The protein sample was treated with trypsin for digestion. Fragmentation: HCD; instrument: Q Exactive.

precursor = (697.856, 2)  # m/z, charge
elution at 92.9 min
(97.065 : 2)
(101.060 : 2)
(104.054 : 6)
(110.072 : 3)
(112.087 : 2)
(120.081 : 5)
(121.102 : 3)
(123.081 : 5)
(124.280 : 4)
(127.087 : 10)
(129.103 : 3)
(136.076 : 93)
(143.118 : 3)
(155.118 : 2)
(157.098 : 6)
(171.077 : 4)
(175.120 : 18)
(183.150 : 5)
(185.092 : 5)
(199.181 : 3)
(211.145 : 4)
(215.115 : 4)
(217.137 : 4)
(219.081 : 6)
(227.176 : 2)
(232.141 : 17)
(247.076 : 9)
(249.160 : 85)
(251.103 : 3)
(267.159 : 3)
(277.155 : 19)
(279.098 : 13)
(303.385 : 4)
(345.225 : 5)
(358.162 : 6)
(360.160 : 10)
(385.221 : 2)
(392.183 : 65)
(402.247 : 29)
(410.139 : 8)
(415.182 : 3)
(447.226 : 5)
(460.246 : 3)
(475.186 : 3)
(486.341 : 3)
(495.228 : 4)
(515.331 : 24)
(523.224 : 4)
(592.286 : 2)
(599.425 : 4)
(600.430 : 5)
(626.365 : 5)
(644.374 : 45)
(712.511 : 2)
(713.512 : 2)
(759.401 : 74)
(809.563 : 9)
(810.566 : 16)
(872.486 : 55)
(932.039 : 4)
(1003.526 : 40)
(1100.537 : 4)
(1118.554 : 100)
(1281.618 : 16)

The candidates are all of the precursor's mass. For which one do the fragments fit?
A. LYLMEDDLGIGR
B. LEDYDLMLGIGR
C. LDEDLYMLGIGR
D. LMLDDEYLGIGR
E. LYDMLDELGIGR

E, sequence LYDMLDELGIGR. Count the b and y ions that match: 8 for A, 7 for B, 7 for C, 6 for D and 14 for E.

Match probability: 99%
Assignments: 104.054 is imm M, 112.087 is imm R-17, 136.076 is imm Y, 175.120 is y1, 215.115 is y2-17, 219.081 is internal DM-28, 232.141 is y2, 247.076 is internal DM, 249.160 is a2, 251.103 is internal YD-28, 277.155 is b2, 279.098 is internal YD, 345.225 is y3, 358.162 is internal LDE, 360.160 is internal DML, 385.221 is y4-17, 392.183 is b3, 402.247 is y4, 410.139 is internal YDM, 415.182 is internal DELG, 475.186 is internal DMLD, 495.228 is a4, 515.331 is y5, 523.224 is b4, 626.365 is y6-18, 644.374 is y6, 759.401 is y7, 872.486 is y8, 1003.526 is y9, 1100.537 is y10-18, 1118.554 is y10, 1281.618 is y11